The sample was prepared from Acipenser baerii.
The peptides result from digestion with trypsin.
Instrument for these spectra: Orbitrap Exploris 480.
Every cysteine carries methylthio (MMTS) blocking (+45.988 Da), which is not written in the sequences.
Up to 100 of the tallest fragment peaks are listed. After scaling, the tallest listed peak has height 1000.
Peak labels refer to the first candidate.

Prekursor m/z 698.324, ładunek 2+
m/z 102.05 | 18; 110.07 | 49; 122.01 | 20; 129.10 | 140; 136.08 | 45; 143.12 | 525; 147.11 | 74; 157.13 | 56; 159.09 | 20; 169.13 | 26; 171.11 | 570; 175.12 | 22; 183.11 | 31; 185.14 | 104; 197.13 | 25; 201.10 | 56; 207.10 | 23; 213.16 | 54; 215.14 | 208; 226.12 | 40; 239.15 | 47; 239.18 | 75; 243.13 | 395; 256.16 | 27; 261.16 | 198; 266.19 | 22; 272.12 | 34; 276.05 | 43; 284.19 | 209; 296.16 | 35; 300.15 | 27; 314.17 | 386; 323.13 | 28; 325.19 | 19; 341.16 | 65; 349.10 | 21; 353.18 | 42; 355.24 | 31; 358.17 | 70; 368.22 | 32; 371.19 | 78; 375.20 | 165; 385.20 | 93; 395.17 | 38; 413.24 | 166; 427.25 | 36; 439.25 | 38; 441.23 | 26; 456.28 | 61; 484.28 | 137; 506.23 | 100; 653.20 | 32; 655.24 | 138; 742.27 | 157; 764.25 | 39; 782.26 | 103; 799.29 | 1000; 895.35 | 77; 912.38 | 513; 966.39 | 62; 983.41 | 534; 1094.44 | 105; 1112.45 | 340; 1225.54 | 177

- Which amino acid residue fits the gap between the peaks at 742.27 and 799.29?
  Difference 57.02, in line with glycine (G) (residue mass 57.02).

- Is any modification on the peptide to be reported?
  Nope.

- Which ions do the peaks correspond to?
  - y1-H2O, 129.10
- a2, 143.12
- y1, 147.11
- b2, 171.11
- int VL, 213.16
- int LE-CO, 215.14
- int LE, 243.13
- y2, 261.16
- b3-H2O, 266.19
- b3, 284.19
- y3-NH3, 358.17
- int EALG, 371.19
- y3, 375.20
- b4, 413.24
- int LEAL, 427.25
- a5, 456.28
- b5, 484.28
- y4, 506.23
- y5, 655.24
- y6, 742.27
- y7-NH3, 782.26
- y7, 799.29
- y8-NH3, 895.35
- y8, 912.38
- y9-NH3, 966.39
- y9, 983.41
- y10-H2O, 1094.44
- y10, 1112.45
- y11, 1225.54

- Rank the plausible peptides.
  * AVLEALGSCMNNK [99%]

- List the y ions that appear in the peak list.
  y1, y2, y3, y4, y5, y6, y7, y8, y9, y10 and y11.